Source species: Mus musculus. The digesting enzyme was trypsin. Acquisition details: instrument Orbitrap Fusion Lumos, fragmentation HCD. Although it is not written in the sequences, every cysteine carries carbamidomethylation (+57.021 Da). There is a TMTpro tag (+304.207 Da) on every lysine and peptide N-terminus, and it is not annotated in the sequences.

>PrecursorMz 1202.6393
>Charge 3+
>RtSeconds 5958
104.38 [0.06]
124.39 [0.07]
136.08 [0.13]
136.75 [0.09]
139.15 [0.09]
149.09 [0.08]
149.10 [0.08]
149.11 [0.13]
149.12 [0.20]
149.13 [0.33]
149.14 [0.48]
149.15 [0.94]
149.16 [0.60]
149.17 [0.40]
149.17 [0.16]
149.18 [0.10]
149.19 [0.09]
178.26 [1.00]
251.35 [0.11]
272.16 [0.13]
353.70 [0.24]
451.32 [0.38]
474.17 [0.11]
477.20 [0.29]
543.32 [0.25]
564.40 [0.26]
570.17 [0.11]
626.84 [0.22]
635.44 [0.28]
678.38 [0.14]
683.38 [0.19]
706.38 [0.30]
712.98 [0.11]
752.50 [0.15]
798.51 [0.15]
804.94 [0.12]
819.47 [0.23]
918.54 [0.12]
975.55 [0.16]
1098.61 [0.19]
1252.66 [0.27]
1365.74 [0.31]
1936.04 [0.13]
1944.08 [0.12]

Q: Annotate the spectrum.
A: {"451.32": "y_1", "564.40": "y_2", "635.44": "y_3", "798.51": "y_4", "1098.61": "y_7", "543.32": "b_2", "272.16": "b_2++", "706.38": "b_3", "353.70": "b_3++", "819.47": "b_4", "918.54": "b_5", "975.55": "b_6", "1252.66": "b_8", "626.84": "b_8++", "1365.74": "b_9", "683.38": "b_9++", "678.38": "a_3", "477.20": "internal PSYE", "136.08": "imm. Y"}

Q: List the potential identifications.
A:
1. THYIVGYNLPSYEYLYNLGDQYALK | 99%

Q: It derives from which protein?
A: Dolichyl-diphosphooligosaccharide--protein glycosyltransferase subunit 1 (Rpn1, Q91YQ5), residues 329 to 353.

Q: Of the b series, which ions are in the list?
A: b2, b3, b4, b5, b6, b8 and b9.

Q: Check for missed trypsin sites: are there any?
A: Missed sites: 0.

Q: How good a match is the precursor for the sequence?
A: Calculated m/z: 1202.6319; error: +6.1 ppm.